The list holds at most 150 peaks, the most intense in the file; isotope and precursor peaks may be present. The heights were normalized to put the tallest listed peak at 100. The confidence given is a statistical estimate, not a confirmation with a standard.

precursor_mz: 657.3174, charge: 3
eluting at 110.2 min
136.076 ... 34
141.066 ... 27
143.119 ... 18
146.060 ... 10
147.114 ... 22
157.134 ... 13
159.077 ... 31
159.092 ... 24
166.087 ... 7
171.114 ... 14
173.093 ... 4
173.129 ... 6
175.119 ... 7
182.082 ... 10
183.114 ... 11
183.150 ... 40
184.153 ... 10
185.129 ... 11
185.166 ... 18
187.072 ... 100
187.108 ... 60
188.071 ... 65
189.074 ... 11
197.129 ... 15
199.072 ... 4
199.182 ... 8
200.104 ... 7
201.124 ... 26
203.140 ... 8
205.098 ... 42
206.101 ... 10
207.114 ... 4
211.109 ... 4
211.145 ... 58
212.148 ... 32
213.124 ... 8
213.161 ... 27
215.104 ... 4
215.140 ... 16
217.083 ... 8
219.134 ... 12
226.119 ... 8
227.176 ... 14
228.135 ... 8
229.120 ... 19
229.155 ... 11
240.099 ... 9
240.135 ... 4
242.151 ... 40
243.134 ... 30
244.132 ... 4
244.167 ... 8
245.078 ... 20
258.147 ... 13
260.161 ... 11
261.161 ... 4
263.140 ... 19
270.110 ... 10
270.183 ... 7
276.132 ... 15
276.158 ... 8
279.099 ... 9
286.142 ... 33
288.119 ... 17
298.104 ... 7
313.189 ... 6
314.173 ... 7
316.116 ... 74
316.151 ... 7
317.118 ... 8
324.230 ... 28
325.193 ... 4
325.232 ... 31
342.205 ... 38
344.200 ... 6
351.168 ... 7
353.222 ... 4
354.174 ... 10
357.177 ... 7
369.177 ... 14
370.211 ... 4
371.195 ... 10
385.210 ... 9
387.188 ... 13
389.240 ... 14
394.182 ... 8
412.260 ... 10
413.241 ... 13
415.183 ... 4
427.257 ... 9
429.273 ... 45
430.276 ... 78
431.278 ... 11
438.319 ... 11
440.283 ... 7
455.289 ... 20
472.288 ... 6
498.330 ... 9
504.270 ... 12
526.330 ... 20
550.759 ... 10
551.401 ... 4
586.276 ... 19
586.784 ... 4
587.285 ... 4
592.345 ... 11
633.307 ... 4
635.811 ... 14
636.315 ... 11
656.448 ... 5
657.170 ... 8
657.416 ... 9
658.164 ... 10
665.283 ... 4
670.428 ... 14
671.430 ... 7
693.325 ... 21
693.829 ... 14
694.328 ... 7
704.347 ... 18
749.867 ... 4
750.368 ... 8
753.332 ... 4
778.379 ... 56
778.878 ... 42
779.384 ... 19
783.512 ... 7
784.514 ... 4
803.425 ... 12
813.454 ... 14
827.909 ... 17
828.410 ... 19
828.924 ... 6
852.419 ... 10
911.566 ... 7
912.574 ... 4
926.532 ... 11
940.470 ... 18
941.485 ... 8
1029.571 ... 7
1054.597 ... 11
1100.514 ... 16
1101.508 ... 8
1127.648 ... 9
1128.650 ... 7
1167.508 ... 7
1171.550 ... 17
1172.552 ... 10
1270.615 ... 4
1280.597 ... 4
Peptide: ADEVGLDVAC(cam)HVAEDLEK
Certainty: almost certain, 99%
Modifications: carbamidomethylation on C10
Molecular formula: C82H132N22O32S
Calculated mass: 1968.9099 Da
Error: +10.4 ppm
Backbone bonds with an ion: 16 of 17
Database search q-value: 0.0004
Protein: Enoyl-CoA hydratase (NEMVEDRAFT_v1g195800, A7T5A3)
Neutral mass: 1968.930 Da
Residues the ladder does not order: A1-D2
Peak annotations:
187.072 b_2
316.116 b_3
778.379 y_14^2
778.878 y_14^2+i
286.142 int. EVG
159.077 a_2
147.114 y_1
693.325 y_12^2
779.384 y_14^2+2i
828.410 y_15^2+i
586.276 y_10^2
940.470 y_8
704.347 y_6
288.119 a_3
827.909 y_15^2
1171.550 y_10
1100.514 y_9
389.240 y_3
693.829 y_12^2+i
635.811 y_11^2
387.188 a_4
258.147 y_2-H2O
803.425 y_7
504.270 y_4
636.315 y_11^2+i
852.419 b_9-H2O
1172.552 y_10+i
550.759 y_9^2
385.210 int. VGLD
317.118 b_3+i
276.158 y_2
270.183 int. VGL
694.328 y_12^2+2i
1167.508 b_11
298.104 b_3-H2O
749.867 y_13^2
633.307 y_5
415.183 b_4
586.784 y_10^2+i
1270.615 y_11
587.285 y_10^2+2i

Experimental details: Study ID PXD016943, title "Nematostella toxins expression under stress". Sample: Nematostella vectensis. The sample: material: whole polyps (3 females pooled); strain: North Carolina population; treatment: control (20 °C, normal conditions). Protease for the digest: trypsin. Peptides were fragmented with HCD and the spectra were recorded on Q Exactive.